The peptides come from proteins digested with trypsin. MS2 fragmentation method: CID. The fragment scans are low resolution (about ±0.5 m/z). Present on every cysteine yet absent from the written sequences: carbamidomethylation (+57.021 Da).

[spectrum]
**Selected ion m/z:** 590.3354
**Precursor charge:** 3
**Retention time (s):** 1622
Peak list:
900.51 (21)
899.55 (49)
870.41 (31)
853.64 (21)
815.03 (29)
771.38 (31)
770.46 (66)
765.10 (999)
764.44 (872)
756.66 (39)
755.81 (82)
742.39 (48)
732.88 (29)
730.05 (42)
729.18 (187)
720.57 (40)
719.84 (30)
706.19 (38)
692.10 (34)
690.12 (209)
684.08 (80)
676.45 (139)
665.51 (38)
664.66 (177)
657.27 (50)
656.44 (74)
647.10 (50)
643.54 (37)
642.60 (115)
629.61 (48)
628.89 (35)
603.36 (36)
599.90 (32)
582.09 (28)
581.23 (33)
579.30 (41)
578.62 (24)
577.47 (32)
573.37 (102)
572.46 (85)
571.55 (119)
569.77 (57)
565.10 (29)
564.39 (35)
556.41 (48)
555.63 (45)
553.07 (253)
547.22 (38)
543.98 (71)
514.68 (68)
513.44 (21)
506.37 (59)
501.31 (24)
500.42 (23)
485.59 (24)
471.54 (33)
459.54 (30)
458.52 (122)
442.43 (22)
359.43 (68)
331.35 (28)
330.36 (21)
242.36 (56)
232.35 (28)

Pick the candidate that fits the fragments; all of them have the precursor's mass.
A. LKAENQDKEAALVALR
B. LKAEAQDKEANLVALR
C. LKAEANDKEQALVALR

C (LKAEANDKEQALVALR). Matched ions (b and y): 16 for A, 15 for B and 21 for C.

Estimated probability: 0.99
Peak annotations: 764.44: y14^2+, 553.07: y15^3+, 729.18: y13^2+, 664.66: y12^2+, 458.52: y4, 571.55: y5, 642.60: y6, 359.43: y3, 242.36: b2, 643.54: y6 M+1, 564.39: b10^2+, 459.54: y4 M+1, 500.42: b9^2+, 442.43: b4, 513.44: b5